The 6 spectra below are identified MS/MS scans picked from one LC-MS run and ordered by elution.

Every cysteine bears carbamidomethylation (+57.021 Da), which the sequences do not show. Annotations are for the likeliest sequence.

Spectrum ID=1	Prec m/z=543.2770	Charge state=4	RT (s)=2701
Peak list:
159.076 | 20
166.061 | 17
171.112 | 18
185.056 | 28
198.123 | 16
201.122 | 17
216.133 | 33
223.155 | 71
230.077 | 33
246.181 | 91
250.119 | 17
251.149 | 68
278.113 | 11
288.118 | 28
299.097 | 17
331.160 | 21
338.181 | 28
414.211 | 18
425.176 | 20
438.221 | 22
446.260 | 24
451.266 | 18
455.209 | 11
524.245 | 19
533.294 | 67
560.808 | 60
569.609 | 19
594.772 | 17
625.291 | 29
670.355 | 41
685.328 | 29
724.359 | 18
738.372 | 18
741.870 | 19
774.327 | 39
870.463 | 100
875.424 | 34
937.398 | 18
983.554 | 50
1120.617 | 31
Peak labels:
y2 +VK 246.181
y4 +AE 446.260
y5 +S 533.294
y6 +H 670.355
y8 +SI 870.463
y9 +I 983.554
y10 +H 1120.617
y10++ 560.808
b2 +SK 216.133
b3 +D 331.160
b7 774.327
b8 +Y 937.398
b2-H2O 198.123
b12-H2O++ 685.328
b13-H2O++ 741.870
SA internal 159.076
IS internal 201.122
IH-CO internal 223.155
DN internal 230.077
NY-CO internal 250.119
IH internal 251.149
NY internal 278.113
SAE internal 288.118
HIS internal 338.181
YIH internal 414.211
HSAE internal 425.176
IHIS internal 451.266
Peptide: SKDNSQNYIHISIHSAEVK
Reliability: 0.99
Calculated monoisotopic mass: 2169.0814 Da | Backbone bonds with an ion: 11 of 18 | Residues the ladder does not order: S1-K2, N4-N7, S12-I13, A16-E17, V18-K19

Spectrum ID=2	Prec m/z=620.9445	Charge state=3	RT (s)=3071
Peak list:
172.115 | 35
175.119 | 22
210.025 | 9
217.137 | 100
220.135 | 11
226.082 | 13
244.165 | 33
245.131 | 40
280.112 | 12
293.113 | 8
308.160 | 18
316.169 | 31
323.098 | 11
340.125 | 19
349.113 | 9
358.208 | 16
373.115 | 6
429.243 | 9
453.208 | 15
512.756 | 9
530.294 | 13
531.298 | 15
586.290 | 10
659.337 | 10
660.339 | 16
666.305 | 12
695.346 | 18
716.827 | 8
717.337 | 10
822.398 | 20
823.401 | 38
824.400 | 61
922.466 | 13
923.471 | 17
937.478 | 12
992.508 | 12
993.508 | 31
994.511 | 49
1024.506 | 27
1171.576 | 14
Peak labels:
y1 +R 175.119
y3 +YD 453.208
y5 +NK 695.346
y7 +LE 937.478
y8 +S 1024.506
y8++ 512.756
y9 +F 1171.576
y9++ 586.290
y10++ +C 666.305
y11++ +T 716.827
b2-H2O 226.082
b3-H2O 340.125
Peptide: ENNATCFSLENKYDR
Reliability: 0.99
Calculated monoisotopic mass: 1859.8108 Da | Backbone bonds with an ion: 8 of 14 | Residues the ladder does not order: E1-A4, L9-E10, N11-K12, Y13-D14

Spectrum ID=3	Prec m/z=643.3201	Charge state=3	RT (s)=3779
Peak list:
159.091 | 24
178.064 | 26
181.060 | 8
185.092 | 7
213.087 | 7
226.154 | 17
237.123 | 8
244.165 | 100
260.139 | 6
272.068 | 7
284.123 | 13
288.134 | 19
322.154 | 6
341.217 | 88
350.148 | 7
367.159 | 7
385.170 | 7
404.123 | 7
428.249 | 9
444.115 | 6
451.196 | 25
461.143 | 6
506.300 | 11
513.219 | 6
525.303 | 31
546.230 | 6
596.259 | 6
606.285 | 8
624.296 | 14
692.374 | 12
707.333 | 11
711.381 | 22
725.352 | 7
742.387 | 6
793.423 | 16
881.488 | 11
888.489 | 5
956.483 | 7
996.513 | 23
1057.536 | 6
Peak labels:
y2 +PK 244.165
y4 +YV 506.300
y5 +W 692.374
y6 +T 793.423
y7 +Y 956.483
y8 +T 1057.536
y2-H2O 226.154
b2-H2O 213.087
b6-H2O 624.296
b7-H2O 725.352
PGE internal 284.123
PGET internal 385.170
YTW internal 451.196
imm W 159.091
Peptide: ETKPGETQTYTWYVPK
Reliability: 0.90
Calculated monoisotopic mass: 1926.9363 Da | Backbone bonds with an ion: 6 of 15 | Residues the ladder does not order: E1-Q8, Y13-V14, P15-K16

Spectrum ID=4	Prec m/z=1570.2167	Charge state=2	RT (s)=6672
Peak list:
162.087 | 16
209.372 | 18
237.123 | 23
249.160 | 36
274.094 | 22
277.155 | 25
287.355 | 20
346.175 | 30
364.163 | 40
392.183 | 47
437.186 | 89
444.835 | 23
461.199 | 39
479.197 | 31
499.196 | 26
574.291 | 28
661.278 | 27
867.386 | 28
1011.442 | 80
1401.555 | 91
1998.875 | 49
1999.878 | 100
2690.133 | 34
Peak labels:
y3 +CGK 364.163
y4 +D 479.197
y8 867.386
y10 +GS 1011.442
y13 +TCE 1401.555
y19 1998.875
b2 +YL 277.155
b3 +D 392.183
b5-H2O 574.291
a2 249.160
YIC internal 437.186
y19 iso1 1999.878
Peptide: YLDVTYICLPAQTSITCEGSTSSLDCGK
Reliability: 0.90
Calculated monoisotopic mass: 3138.4196 Da | Backbone bonds with an ion: 8 of 27 | Residues the ladder does not order: Y1-L2, V4-L9, P10-I15, T16-E18, G19-S20, T21-L24, C26-K28

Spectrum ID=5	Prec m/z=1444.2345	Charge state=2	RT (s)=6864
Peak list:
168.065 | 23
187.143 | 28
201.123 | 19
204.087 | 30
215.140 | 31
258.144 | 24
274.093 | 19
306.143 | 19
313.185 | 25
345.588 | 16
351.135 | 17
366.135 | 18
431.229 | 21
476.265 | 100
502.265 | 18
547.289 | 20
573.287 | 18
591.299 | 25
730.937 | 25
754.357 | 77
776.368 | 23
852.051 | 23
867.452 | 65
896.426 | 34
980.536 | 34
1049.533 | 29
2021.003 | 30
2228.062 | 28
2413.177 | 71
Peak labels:
y4 476.265
y5 +D 591.299
y6 +Y 754.357
y7 +L 867.452
y8 +I 980.536
y19 2228.062
b4 313.185
b6 +YA 547.289
b19 2021.003
y2-H2O 258.144
y5-H2O 573.287
b17-NH3++ 896.426
LT-CO internal 187.143
SL internal 201.123
LT internal 215.140
AAY internal 306.143
Peptide: AVAAYALTLDDRDSMQSVILYDSLEK
Reliability: 0.90
Calculated monoisotopic mass: 2886.4321 Da | Backbone bonds with an ion: 8 of 25 | Residues the ladder does not order: A1-A4, Y5-A6, T8-V18, S23-K26

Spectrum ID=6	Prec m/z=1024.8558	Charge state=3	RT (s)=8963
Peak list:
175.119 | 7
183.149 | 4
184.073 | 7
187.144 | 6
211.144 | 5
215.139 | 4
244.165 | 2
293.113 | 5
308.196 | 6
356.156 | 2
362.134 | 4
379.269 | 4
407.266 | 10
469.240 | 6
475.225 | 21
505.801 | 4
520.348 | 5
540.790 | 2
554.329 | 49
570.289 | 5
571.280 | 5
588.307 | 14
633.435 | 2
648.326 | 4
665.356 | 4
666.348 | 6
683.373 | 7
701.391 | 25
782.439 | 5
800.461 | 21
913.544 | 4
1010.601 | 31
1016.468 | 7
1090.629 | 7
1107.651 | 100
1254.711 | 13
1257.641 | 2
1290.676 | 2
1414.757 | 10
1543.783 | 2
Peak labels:
y1 +R 175.119
y4 +GNE 475.225
y8 913.544
y9 +P 1010.601
y9++ 505.801
y10 +P 1107.651
y10++ 554.329
y11 +F 1254.711
y12 +C 1414.757
y13 +E 1543.783
b2 +TL 215.139
b6 588.307
b7 +I 701.391
b8 +V 800.461
y10-NH3 1090.629
b5-H2O 469.240
b6-H2O 570.289
b6-NH3 571.280
b7-H2O 683.373
b8-H2O 782.439
a2 187.144
PL-CO internal 183.149
PL internal 211.144
YE internal 293.113
PPL internal 308.196
PPLV internal 407.266
PPLVL internal 520.348
PPLVLI internal 633.435
Peptide: TLTGNTIVFGFGGTYECFPPLVLIGNER
Reliability: 0.90
Calculated monoisotopic mass: 3071.5426 Da | Backbone bonds with an ion: 12 of 27 | Residues the ladder does not order: T1-L2, T3-T6, F9-Y15, L21-I24, G25-E27

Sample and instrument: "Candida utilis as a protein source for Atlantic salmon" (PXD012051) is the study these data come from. Sample source (organism): Salmo salar. The sample: material: blood plasma. Digestion was done with trypsin. Measurements were performed with Q Exactive as the instrument.